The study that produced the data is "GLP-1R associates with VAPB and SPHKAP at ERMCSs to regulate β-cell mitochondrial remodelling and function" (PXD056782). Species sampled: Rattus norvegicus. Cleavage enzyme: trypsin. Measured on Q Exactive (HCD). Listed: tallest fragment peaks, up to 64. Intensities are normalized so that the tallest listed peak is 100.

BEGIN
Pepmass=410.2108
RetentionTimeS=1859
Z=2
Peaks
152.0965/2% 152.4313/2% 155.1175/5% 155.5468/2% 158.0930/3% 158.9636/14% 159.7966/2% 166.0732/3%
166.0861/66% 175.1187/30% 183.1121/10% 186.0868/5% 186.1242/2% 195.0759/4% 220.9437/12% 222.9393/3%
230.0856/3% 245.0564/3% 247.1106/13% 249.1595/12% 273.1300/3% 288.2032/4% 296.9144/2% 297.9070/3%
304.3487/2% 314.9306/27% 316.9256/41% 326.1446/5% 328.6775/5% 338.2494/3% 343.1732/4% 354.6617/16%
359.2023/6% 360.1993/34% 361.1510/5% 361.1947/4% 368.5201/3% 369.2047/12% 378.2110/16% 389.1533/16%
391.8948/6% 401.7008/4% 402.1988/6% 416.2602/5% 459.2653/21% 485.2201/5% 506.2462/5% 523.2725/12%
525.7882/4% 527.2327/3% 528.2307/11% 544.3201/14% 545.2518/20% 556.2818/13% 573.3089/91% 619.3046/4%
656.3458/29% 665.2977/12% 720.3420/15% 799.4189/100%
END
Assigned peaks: y1-NH3 at 158.09; y1 at 175.12; b2-CH4SO at 183.11; b2 at 247.11; y3-NH3 at 343.17; y3 at 360.20; b3 at 361.15; p-CH4SO^2+ at 378.21; p-NH3^2+ at 401.70; y4 at 459.27; y5-NH3 at 556.28; y5 at 573.31; y6-CH4SO at 656.35; y6 at 720.34
Possible peptides:
  VM(+15.99)NVGQR	99%
Modified residues: oxidation on M2; Monoisotopic mass: 818.4069 Da; Precursor mass error: +0.2 ppm; Bonds covered: 5 of 6; Observed mass: 818.407 Da; Order taken from the database: G5-Q6